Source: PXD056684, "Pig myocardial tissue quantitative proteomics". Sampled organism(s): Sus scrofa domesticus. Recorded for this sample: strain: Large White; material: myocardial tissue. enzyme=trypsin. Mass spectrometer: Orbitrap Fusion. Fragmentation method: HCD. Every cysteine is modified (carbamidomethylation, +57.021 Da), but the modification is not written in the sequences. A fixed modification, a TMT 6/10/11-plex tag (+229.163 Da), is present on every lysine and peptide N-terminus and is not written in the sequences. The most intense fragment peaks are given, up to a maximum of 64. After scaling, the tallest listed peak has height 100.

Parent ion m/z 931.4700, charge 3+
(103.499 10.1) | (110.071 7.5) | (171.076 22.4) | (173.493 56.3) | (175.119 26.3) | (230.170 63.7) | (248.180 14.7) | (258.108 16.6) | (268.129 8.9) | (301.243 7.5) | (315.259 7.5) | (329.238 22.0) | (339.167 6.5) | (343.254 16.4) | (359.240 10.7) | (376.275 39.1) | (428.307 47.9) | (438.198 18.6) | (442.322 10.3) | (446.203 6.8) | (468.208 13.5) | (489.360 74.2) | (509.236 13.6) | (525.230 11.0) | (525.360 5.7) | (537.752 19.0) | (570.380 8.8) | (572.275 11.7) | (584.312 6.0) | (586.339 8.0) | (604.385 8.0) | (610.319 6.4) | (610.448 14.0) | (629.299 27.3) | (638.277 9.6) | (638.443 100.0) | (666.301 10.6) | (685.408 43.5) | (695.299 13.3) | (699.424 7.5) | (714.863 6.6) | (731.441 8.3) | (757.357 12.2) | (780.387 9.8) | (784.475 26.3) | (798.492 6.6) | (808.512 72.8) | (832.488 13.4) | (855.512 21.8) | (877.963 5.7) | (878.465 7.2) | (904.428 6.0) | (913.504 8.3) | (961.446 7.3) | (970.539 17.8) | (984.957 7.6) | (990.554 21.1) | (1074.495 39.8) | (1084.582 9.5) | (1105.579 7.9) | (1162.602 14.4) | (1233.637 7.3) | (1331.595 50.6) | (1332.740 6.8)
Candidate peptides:
1) VVPLP[Oxidation]GP[Oxidation]P[Oxidation]GAEGLP[Oxidation]GSP[Oxidation]GFQGPQGDR, probability 75%
Matched peaks:
(103.499 10.1) <?> | (110.071 7.5) <?> | (171.076 22.4) <?> | (173.493 56.3) <?> | (175.119 26.3) <y(1)> | (230.170 63.7) <tag ion> | (248.180 14.7) <?> | (258.108 16.6) <int(GAE)> | (268.129 8.9) <?> | (301.243 7.5) <a(1)> | (315.259 7.5) <?> | (329.238 22.0) <b(1)> | (339.167 6.5) <?> | (343.254 16.4) <?> | (359.240 10.7) <?> | (376.275 39.1) <?> | (428.307 47.9) <b(2)> | (438.198 18.6) <?> | (442.322 10.3) <?> | (446.203 6.8) <int(P[Oxidation]GFQ)> | (468.208 13.5) <?> | (489.360 74.2) <?> | (509.236 13.6) <?> | (525.230 11.0) <int(P[Oxidation]GP[Oxidation]P[Oxidation]GA)> | (525.360 5.7) <b(3)> | (537.752 19.0) <y(10) 2+> | (570.380 8.8) <?> | (572.275 11.7) <y(5)> | (584.312 6.0) <?> | (586.339 8.0) <?> | (604.385 8.0) <?> | (610.319 6.4) <?> | (610.448 14.0) <a(4)> | (629.299 27.3) <y(6)> | (638.277 9.6) <?> | (638.443 100.0) <b(4)> | (666.301 10.6) <y(13) 2+> | (685.408 43.5) <?> | (695.299 13.3) <?> | (699.424 7.5) <?> | (714.863 6.6) <?> | (731.441 8.3) <?> | (757.357 12.2) <y(7)> | (780.387 9.8) <?> | (784.475 26.3) <?> | (798.492 6.6) <?> | (808.512 72.8) <b(6)> | (832.488 13.4) <?> | (855.512 21.8) <?> | (877.963 5.7) <?> | (878.465 7.2) <?> | (904.428 6.0) <y(8)> | (913.504 8.3) <?> | (961.446 7.3) <y(9)> | (970.539 17.8) <?> | (984.957 7.6) <?> | (990.554 21.1) <?> | (1074.495 39.8) <y(10)> | (1084.582 9.5) <?> | (1105.579 7.9) <?> | (1162.602 14.4) <?> | (1233.637 7.3) <?> | (1331.595 50.6) <y(13)> | (1332.740 6.8) <?>